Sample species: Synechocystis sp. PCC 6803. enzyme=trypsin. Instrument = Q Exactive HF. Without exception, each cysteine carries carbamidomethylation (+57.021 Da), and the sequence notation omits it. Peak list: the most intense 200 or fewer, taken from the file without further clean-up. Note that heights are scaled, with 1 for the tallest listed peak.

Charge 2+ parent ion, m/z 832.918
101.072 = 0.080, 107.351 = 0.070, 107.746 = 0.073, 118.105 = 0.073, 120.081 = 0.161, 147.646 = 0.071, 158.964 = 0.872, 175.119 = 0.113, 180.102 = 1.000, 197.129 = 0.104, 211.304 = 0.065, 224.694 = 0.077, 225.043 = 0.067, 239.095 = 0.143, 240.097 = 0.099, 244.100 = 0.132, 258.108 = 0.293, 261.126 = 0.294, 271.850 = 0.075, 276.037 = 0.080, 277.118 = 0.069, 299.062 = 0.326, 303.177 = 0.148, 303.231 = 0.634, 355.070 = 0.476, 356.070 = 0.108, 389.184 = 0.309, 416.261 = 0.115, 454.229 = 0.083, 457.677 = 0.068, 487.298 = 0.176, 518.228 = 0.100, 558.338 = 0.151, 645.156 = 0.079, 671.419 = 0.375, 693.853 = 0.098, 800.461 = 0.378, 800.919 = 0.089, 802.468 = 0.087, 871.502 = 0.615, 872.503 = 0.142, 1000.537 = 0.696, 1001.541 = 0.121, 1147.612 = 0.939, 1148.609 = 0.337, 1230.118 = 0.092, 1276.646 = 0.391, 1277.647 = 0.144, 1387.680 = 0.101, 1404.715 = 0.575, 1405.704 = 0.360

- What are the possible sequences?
  LM[Oxidation]QEFEAELAALGAR
Confidence: very strong

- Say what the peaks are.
  y1 = 175.119 | y3 = 303.177 | y4 = 416.261 | y5 = 487.298 | y6 = 558.338 | y7 = 671.419 | y8 = 800.461 | y9 = 871.502 | y10 = 1000.537 | y11 = 1147.612 | y12 = 1276.646 | y13 = 1404.715 | b2 = 261.126 | b3 = 389.184 | b4 = 518.228 | y13-NH3 = 1387.680 | y13-H2O++ = 693.853 | b2-CH4SO = 197.129 | b4-CH4SO = 454.229 | precursor-CH4SO++ = 800.919 | int(QE-H2O) = 240.097 | int(QE) = 258.108 | int(EF) = 277.118 | Imm-Q = 101.072 | Imm-F = 120.081 | y9 13C = 872.503 | y10 13C = 1001.541 | y11 13C = 1148.609 | y12 13C = 1277.647

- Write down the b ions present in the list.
  b2, b3 and b4.

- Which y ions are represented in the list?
  y1, y3, y4, y5, y6, y7, y8, y9, y10, y11, y12 and y13.

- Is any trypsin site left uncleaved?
  Zero.

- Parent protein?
  Slr1841 protein (slr1841, P73409), residues 136 to 150 (shared; other genes: 1).